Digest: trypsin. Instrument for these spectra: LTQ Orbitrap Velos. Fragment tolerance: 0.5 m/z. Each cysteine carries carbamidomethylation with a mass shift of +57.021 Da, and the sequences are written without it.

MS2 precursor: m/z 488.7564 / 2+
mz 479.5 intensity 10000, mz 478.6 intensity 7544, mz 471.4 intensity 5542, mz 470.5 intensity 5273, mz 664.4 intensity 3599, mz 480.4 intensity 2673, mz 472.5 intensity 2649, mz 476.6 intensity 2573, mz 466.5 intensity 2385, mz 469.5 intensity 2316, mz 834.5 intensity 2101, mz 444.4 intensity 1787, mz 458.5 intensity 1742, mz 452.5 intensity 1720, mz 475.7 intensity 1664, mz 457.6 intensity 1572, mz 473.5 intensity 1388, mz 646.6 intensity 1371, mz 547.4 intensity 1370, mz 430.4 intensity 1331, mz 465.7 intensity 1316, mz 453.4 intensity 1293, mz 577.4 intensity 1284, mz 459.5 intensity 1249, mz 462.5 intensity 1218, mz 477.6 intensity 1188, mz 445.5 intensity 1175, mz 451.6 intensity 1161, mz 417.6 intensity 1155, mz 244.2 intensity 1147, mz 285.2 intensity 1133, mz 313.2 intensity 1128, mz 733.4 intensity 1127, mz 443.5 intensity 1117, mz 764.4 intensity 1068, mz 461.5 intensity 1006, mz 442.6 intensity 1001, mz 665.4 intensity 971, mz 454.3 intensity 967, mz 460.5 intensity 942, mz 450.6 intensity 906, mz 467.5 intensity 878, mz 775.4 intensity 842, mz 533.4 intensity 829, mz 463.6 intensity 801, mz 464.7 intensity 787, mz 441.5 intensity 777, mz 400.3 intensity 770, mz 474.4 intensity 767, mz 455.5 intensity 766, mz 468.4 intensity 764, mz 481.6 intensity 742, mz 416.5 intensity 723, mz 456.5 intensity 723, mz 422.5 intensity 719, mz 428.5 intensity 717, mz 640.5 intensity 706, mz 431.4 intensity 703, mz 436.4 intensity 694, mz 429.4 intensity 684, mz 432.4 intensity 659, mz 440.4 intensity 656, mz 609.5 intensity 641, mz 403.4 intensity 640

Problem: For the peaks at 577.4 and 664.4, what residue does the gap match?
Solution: Peak-to-peak difference 87.0; matches serine (S), residue mass 87.0.

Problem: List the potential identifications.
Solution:
1. AAGLSFGEPK [99%]

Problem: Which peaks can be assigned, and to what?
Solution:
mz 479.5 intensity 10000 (p-H2O++), mz 478.6 intensity 7544 (?), mz 471.4 intensity 5542 (?), mz 470.5 intensity 5273 (?), mz 664.4 intensity 3599 (y6+), mz 480.4 intensity 2673 (?), mz 472.5 intensity 2649 (?), mz 476.6 intensity 2573 (?), mz 466.5 intensity 2385 (?), mz 469.5 intensity 2316 (?), mz 834.5 intensity 2101 (y8+), mz 444.4 intensity 1787 (?), mz 458.5 intensity 1742 (?), mz 452.5 intensity 1720 (?), mz 475.7 intensity 1664 (?), mz 457.6 intensity 1572 (?), mz 473.5 intensity 1388 (?), mz 646.6 intensity 1371 (?), mz 547.4 intensity 1370 (b6+), mz 430.4 intensity 1331 (y4+), mz 465.7 intensity 1316 (?), mz 453.4 intensity 1293 (?), mz 577.4 intensity 1284 (y5+), mz 459.5 intensity 1249 (?), mz 462.5 intensity 1218 (?), mz 477.6 intensity 1188 (?), mz 445.5 intensity 1175 (?), mz 451.6 intensity 1161 (?), mz 417.6 intensity 1155 (?), mz 244.2 intensity 1147 (y2+), mz 285.2 intensity 1133 (a4+), mz 313.2 intensity 1128 (b4+), mz 733.4 intensity 1127 (b8+), mz 443.5 intensity 1117 (?), mz 764.4 intensity 1068 (?), mz 461.5 intensity 1006 (?), mz 442.6 intensity 1001 (?), mz 665.4 intensity 971 (y6+ isotope), mz 454.3 intensity 967 (?), mz 460.5 intensity 942 (?), mz 450.6 intensity 906 (?), mz 467.5 intensity 878 (?), mz 775.4 intensity 842 (?), mz 533.4 intensity 829 (?), mz 463.6 intensity 801 (?), mz 464.7 intensity 787 (?), mz 441.5 intensity 777 (?), mz 400.3 intensity 770 (b5+), mz 474.4 intensity 767 (?), mz 455.5 intensity 766 (?), mz 468.4 intensity 764 (?), mz 481.6 intensity 742 (?), mz 416.5 intensity 723 (?), mz 456.5 intensity 723 (?), mz 422.5 intensity 719 (?), mz 428.5 intensity 717 (?), mz 640.5 intensity 706 (?), mz 431.4 intensity 703 (?), mz 436.4 intensity 694 (?), mz 429.4 intensity 684 (?), mz 432.4 intensity 659 (?), mz 440.4 intensity 656 (?), mz 609.5 intensity 641 (?), mz 403.4 intensity 640 (?)